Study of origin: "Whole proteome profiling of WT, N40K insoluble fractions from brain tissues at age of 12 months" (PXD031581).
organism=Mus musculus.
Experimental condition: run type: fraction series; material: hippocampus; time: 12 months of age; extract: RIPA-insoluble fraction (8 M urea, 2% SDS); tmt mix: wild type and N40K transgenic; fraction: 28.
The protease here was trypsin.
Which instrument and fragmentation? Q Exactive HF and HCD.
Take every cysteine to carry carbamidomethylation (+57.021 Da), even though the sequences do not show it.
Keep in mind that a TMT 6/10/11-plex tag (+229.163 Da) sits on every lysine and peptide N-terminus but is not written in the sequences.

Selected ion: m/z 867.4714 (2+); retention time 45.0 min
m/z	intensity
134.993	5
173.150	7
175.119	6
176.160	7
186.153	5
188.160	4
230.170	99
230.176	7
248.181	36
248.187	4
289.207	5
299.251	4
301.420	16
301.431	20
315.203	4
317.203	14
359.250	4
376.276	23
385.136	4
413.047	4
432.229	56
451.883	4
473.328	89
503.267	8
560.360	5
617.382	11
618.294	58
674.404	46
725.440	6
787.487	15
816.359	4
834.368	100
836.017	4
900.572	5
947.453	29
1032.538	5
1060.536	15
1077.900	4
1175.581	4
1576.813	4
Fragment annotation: 376.28 y1, 473.33 y2, 560.36 y3, 617.38 y4, 674.40 y5, 787.49 y6, 900.57 y7, 317.20 b1, 432.23 b2, 503.27 b3, 618.29 b4, 834.37 b6, 947.45 b7, 1060.54 b8, 359.25 y1-NH3, 816.36 b6-H2O, 289.21 a1, 1032.54 a8, 230.17 tag ion
Shortlist:
1. SDAN(+0.98)TDLIGGSPK (prob. 99%)
Mods: deamidation on N4 | Elemental formula: C68[13C]8H126N16[15N]2O27 | Theoretical neutral mass: 1732.9249 Da | Mass error: +1.9 ppm | Matched intensity: 79% | Backbone bonds with an ion: 11 of 12 | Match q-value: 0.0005 | Observed mass: 1732.928 Da | Residues whose order the peaks leave open: T5-D6